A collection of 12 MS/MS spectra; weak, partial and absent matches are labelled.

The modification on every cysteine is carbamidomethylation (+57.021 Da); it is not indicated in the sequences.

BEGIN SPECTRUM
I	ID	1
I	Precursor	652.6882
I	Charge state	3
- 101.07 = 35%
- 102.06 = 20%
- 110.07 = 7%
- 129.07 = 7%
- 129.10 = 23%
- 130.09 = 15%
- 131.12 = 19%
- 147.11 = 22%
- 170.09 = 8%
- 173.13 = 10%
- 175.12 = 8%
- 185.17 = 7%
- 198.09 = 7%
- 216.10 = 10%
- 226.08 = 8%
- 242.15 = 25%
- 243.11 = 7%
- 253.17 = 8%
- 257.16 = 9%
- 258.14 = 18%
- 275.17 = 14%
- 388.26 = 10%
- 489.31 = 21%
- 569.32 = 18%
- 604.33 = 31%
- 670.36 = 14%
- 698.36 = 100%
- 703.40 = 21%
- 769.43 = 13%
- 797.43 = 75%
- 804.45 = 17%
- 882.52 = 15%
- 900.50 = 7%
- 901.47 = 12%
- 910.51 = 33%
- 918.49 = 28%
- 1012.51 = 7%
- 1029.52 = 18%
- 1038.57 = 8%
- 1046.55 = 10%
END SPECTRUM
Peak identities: 147.11 -> y1, 275.17 -> y2, 388.26 -> y3, 489.31 -> y4, 604.33 -> y5, 703.40 -> y6, 804.45 -> y7, 918.49 -> y8, 1046.55 -> y9, 569.32 -> b5, 698.36 -> b6, 797.43 -> b7, 910.51 -> b8, 1038.57 -> b9, 129.10 -> y1-H2O, 130.09 -> y1-NH3, 257.16 -> y2-H2O, 258.14 -> y2-NH3, 901.47 -> y8-NH3, 1029.52 -> y9-NH3, 253.17 -> b2-NH3, 769.43 -> a7, 882.52 -> a8, 198.09 -> int NT-H2O, 216.10 -> int NT, 242.15 -> int LQ, 243.11 -> int QN, 101.07 -> immonium Q, 102.06 -> immonium E
Sequence: LRGQNEVLQNTVDTLQK (99%)

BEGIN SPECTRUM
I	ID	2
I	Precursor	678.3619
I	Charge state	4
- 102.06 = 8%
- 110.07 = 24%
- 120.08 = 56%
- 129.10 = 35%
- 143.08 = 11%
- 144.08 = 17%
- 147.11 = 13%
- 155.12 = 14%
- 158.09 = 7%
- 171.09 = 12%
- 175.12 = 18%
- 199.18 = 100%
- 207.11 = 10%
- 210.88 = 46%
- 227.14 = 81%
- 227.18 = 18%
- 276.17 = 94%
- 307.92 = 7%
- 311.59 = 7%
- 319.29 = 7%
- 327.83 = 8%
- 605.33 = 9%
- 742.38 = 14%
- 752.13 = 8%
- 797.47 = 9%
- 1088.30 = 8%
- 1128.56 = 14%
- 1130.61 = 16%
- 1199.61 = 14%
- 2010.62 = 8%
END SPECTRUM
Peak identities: 175.12 -> y1, 276.17 -> y2, 605.33 -> y5, 742.38 -> y6, 1128.56 -> y10, 1199.61 -> y11, 227.18 -> b2, 158.09 -> y1-NH3, 199.18 -> a2, 110.07 -> immonium H, 120.08 -> immonium F
Sequence: LIGGQVRPQAGTVSFAGTDIHTLDTR (90%)

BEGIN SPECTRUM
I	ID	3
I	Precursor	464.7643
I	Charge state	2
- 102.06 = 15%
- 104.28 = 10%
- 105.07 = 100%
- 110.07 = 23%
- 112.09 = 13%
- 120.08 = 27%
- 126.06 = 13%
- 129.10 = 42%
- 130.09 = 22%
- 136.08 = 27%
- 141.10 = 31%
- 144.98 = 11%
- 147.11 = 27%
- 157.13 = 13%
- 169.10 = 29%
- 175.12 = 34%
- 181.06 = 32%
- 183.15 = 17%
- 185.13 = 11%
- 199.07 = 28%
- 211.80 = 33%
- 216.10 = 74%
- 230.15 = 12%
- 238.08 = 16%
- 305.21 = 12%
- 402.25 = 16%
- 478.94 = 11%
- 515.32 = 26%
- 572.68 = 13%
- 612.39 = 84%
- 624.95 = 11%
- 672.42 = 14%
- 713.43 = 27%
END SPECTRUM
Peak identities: 175.12 -> y1, 402.25 -> y3, 515.32 -> y4, 612.39 -> y5, 713.43 -> y6, 216.10 -> b2, 199.07 -> b2-NH3, 112.09 -> immonium R-NH3
Sequence: SQTPLNLR (99%)

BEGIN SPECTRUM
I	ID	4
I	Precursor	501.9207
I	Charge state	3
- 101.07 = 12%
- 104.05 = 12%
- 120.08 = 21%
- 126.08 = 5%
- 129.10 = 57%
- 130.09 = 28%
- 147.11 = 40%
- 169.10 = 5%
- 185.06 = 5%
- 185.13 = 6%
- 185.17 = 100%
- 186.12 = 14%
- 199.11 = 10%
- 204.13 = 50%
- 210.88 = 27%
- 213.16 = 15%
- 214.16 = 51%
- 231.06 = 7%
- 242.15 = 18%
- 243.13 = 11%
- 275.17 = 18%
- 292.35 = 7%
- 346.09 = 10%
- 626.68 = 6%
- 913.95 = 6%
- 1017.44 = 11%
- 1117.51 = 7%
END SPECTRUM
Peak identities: 147.11 -> y1, 204.13 -> y2, 275.17 -> y3, 213.16 -> b2, 129.10 -> y1-H2O, 130.09 -> y1-NH3, 186.12 -> y2-H2O, 185.17 -> a2, 185.13 -> int AL, 231.06 -> int DD, 346.09 -> int DDD, 104.05 -> immonium M
Sequence: LVDDDALREAMAGK (90%)

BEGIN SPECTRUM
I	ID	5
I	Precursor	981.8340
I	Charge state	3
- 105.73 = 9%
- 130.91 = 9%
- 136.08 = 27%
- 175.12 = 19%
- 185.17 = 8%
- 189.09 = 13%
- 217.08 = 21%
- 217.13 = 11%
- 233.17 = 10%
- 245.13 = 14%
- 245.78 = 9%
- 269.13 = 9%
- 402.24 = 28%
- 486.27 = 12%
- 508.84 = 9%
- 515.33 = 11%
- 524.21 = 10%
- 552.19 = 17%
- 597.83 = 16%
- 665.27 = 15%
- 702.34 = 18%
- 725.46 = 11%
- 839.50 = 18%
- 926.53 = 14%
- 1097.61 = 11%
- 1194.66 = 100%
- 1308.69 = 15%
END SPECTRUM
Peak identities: 175.12 -> y1, 402.24 -> y3, 515.33 -> y4, 725.46 -> y6, 839.50 -> y8, 926.53 -> y9, 1097.61 -> y11, 1194.66 -> y12, 597.83 -> y12++, 1308.69 -> y13, 217.08 -> b2, 552.19 -> b5, 665.27 -> b6, 189.09 -> a2, 217.13 -> int PF-CO, 245.13 -> int PF, 702.34 -> int PFIQTD, 136.08 -> immonium Y
Sequence: DTGDYLPFIQTDVAVNPGNSGGPLINLR (90%)

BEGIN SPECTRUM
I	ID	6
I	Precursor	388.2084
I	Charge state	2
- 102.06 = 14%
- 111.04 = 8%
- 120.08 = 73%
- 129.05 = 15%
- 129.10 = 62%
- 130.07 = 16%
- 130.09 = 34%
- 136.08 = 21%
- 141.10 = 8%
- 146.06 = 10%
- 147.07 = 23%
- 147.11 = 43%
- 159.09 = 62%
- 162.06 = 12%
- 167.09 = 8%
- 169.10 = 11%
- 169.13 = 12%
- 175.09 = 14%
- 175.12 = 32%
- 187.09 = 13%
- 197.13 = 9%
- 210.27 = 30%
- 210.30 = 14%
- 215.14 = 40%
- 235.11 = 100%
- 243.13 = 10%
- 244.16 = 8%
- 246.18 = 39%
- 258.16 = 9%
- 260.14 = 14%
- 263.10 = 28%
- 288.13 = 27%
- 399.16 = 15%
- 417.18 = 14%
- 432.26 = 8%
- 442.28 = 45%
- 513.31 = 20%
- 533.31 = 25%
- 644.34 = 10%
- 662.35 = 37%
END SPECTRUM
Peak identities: 175.12 -> y1, 442.28 -> y4, 513.31 -> y5, 263.10 -> b2, 235.11 -> a2, 120.08 -> immonium F
Sequence: DFAPVAR (80%)

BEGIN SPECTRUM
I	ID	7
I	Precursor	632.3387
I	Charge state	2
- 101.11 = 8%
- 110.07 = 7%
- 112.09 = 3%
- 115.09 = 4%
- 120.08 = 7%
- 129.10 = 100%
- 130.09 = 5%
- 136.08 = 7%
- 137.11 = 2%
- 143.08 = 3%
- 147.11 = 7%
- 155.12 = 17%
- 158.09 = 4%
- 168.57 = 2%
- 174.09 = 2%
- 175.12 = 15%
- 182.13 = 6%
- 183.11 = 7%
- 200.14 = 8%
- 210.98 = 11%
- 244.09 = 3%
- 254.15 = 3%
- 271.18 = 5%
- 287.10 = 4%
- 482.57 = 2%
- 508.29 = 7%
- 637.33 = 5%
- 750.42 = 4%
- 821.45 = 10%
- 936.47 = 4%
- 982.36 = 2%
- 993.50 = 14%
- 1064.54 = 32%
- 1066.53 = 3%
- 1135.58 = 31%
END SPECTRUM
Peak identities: 175.12 -> y1, 993.50 -> y9, 1064.54 -> y10, 1135.58 -> y11, 200.14 -> b2, 271.18 -> b3, 158.09 -> y1-NH3, 182.13 -> b2-H2O, 183.11 -> b2-NH3, 254.15 -> b3-NH3, 101.11 -> a1, 112.09 -> immonium R-NH3, 120.08 -> immonium F
Sequence: KAAPGFDSTLTR (90%)

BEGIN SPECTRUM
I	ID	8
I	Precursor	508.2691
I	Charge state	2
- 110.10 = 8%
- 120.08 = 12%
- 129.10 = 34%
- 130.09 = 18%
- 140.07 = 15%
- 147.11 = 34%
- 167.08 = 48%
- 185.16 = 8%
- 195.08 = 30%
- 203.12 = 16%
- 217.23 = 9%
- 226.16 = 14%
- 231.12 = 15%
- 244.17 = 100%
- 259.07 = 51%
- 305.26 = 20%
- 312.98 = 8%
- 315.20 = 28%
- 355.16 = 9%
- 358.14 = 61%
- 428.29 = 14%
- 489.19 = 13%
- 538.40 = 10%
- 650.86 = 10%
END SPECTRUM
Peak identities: 147.11 -> y1, 244.17 -> y2, 315.20 -> y3, 428.29 -> y4, 259.07 -> b2, 358.14 -> b3, 489.19 -> b4, 129.10 -> y1-H2O, 130.09 -> y1-NH3, 226.16 -> y2-H2O, 195.08 -> b2-CH4SO, 203.12 -> int VM-CO, 231.12 -> int VM
Sequence: [Gln->pyro-Glu]-QM[Oxidation]VMVLAPK (99%)

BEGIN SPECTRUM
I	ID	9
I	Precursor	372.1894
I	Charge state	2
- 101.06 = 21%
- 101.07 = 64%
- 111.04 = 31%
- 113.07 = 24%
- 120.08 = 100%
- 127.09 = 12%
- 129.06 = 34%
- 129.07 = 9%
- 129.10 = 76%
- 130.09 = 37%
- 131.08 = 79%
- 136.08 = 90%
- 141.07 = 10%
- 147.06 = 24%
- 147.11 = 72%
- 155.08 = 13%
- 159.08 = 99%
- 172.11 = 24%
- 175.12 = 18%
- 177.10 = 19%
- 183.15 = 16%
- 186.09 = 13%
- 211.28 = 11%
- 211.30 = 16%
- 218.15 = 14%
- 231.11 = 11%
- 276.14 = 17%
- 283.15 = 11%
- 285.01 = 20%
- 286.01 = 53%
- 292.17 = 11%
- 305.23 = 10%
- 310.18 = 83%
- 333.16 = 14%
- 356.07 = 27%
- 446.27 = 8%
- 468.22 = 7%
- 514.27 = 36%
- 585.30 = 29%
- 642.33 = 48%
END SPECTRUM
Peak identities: 147.11 -> y1, 310.18 -> y2, 514.27 -> y4, 585.30 -> y5, 642.33 -> y6, 159.08 -> b2, 129.10 -> y1-H2O, 130.09 -> y1-NH3, 292.17 -> y2-H2O, 141.07 -> b2-H2O, 131.08 -> a2, 101.07 -> int GA-CO, 129.07 -> int GA, 186.09 -> int GAG, 276.14 -> int AGF, 333.16 -> int GAGF, 120.08 -> immonium F, 136.08 -> immonium Y
Sequence: TGAGFYK (99%)

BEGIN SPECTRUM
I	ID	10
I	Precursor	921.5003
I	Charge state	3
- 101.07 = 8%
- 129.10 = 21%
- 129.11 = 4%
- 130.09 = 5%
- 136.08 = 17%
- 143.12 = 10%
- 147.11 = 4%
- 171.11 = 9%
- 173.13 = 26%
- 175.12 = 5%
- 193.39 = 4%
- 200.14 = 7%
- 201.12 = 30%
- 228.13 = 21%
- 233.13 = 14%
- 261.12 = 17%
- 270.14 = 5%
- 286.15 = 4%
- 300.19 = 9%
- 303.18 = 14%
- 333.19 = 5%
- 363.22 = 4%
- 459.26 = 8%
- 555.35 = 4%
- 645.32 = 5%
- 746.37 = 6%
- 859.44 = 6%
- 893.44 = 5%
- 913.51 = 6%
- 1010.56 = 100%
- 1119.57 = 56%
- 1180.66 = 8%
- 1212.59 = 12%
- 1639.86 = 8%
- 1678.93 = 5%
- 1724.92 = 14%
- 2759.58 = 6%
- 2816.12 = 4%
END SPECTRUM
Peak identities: 175.12 -> y1, 303.18 -> y2, 913.51 -> y8, 1010.56 -> y9, 1180.66 -> y11, 201.12 -> b2, 300.19 -> b3, 1639.86 -> b16, 286.15 -> y2-NH3, 173.13 -> a2, 143.12 -> int AV-CO, 171.11 -> int AV, 200.14 -> int VQ-CO, 228.13 -> int VQ, 101.07 -> immonium Q, 136.08 -> immonium Y
Sequence: SIVQPAGRPEVDAVYGIPPTVAIEQR (90%)

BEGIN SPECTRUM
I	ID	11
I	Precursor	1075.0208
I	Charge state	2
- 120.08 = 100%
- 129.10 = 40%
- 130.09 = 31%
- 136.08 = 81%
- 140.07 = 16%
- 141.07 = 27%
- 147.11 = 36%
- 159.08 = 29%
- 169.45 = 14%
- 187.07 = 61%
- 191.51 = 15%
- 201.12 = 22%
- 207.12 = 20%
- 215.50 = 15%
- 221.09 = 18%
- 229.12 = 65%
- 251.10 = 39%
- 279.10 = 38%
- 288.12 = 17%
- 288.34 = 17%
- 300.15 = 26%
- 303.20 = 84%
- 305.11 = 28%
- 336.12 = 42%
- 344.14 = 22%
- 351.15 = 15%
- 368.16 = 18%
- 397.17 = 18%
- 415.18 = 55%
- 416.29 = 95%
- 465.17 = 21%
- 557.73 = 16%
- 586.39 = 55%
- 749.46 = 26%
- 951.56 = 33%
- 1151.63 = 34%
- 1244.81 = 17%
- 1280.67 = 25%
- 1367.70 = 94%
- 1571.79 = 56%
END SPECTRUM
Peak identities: 147.11 -> y1, 303.20 -> y3, 416.29 -> y4, 586.39 -> y6, 749.46 -> y7, 951.56 -> y9, 1151.63 -> y11, 1280.67 -> y12, 1367.70 -> y13, 1571.79 -> y15, 187.07 -> b2, 300.15 -> b3, 415.18 -> b4, 129.10 -> y1-H2O, 130.09 -> y1-NH3, 397.17 -> b4-H2O, 159.08 -> a2, 201.12 -> int DI-CO, 221.09 -> int YG, 229.12 -> int DI, 251.10 -> int DY-CO, 279.10 -> int DY, 288.12 -> int SEA, 336.12 -> int DYG, 344.14 -> int DID, 368.16 -> int YGF, 120.08 -> immonium F, 136.08 -> immonium Y
Sequence: ADIDYGFSEAETTYGIIGVK (99%)

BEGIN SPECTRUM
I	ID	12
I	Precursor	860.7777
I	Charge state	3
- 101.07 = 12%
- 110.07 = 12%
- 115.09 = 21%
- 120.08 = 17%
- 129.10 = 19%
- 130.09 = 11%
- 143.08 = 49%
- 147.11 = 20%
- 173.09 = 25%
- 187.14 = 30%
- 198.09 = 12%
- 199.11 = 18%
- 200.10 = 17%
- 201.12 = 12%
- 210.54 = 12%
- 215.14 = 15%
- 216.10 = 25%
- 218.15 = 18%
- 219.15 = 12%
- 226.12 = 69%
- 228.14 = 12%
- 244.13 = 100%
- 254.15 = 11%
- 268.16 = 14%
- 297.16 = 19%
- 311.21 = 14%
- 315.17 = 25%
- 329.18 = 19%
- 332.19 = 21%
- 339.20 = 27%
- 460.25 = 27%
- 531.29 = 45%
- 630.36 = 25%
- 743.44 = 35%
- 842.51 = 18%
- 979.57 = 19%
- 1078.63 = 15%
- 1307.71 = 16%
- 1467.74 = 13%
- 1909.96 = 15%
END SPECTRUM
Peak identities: 147.11 -> y1, 218.15 -> y2, 332.19 -> y3, 460.25 -> y5, 531.29 -> y6, 630.36 -> y7, 743.44 -> y8, 842.51 -> y9, 979.57 -> y10, 1078.63 -> y11, 1307.71 -> y14, 1467.74 -> y15, 1909.96 -> y20, 143.08 -> b2, 244.13 -> b3, 129.10 -> y1-H2O, 130.09 -> y1-NH3, 201.12 -> y2-NH3, 315.17 -> y3-NH3, 226.12 -> b3-H2O, 339.20 -> b4-H2O, 115.09 -> a2, 173.09 -> int AT, 187.14 -> int TL-CO, 198.09 -> int NT-H2O, 200.10 -> int AQ, 215.14 -> int TL, 216.10 -> int NT, 228.14 -> int LN, 329.18 -> int TLN, 101.07 -> immonium Q, 110.07 -> immonium H
Sequence: AATLNTVTAAAQCGGDVHVLVAGANAK (99%)

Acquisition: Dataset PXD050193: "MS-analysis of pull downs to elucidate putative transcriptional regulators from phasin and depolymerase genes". The sample is from Cupriavidus necator H16. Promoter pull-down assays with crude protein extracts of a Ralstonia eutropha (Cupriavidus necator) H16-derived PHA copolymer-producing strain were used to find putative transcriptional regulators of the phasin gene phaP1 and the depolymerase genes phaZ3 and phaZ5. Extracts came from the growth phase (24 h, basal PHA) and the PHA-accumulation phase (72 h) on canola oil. Cleaved with trypsin. Note that the instrument was Q Exactive HF. Where isotope peaks gave a fragment's charge, it was converted to its singly charged m/z.